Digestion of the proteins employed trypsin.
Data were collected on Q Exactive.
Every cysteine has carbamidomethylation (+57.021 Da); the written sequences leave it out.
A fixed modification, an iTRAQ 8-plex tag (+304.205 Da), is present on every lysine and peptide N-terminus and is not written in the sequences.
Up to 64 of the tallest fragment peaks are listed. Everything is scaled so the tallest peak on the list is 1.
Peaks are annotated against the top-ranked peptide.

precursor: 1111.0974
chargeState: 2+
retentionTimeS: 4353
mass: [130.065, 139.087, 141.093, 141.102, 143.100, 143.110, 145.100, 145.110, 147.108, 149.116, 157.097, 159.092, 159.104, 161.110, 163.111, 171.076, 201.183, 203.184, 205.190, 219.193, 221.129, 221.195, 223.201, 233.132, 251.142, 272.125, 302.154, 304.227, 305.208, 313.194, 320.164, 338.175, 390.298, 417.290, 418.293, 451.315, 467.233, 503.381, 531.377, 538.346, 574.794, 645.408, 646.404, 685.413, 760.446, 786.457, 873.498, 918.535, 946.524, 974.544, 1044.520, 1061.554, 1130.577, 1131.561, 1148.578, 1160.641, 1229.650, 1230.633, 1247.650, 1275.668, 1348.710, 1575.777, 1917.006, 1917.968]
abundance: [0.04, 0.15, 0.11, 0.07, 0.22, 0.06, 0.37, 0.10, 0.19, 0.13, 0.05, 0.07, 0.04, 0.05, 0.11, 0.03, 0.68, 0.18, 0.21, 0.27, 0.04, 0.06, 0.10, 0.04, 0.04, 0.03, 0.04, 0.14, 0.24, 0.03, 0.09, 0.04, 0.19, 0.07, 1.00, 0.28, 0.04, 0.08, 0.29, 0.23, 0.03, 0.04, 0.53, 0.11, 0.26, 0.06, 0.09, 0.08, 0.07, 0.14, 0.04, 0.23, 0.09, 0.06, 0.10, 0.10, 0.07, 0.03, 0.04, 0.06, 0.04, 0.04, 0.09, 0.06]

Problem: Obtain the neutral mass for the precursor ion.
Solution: It comes to 2220.180 Da, via (m/z − 1.00728) × 2.

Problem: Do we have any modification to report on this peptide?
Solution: No reportable modification.

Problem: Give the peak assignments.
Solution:
| m/z | ion |
|---|---|
| 159.092 | imm W |
| 305.208 | whole tag |
| 390.298 | a_1 |
| 418.293 | b_1 |
| 451.315 | y_1 |
| 503.381 | a_2 |
| 531.377 | b_2 |
| 538.346 | y_2 |
| 646.404 | b_3 |
| 685.413 | y_3 |
| 760.446 | b_4 |
| 786.457 | y_4 |
| 873.498 | y_5 |
| 918.535 | a_5 |
| 946.524 | b_5 |
| 974.544 | y_6 |
| 1044.520 | b_6-NH3 |
| 1061.554 | b_6 |
| 1130.577 | b_7-H2O |
| 1131.561 | b_7-NH3 |
| 1148.578 | b_7 |
| 1160.641 | y_8 |
| 1229.650 | b_8-H2O |
| 1230.633 | b_8-NH3 |
| 1247.650 | b_8 |
| 1275.668 | y_9 |
| 1348.710 | b_9 |
| 1575.777 | y_11 |

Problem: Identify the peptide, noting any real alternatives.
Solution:
  LLDNWDSVTSTFSK: high, 99%

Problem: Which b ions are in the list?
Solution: b1, b2, b3, b4, b5, b6, b7, b8 and b9.

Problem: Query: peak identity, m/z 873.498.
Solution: Assignment for m/z 873.498: y_5, i.e. the last 5 residues (STFSK), charge 1+.

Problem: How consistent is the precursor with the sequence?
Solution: The calculated m/z is 1111.1017, so the error is -3.8 ppm.

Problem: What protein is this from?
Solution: Apolipoprotein A-I (APOA1, P02647), residues 70 to 83.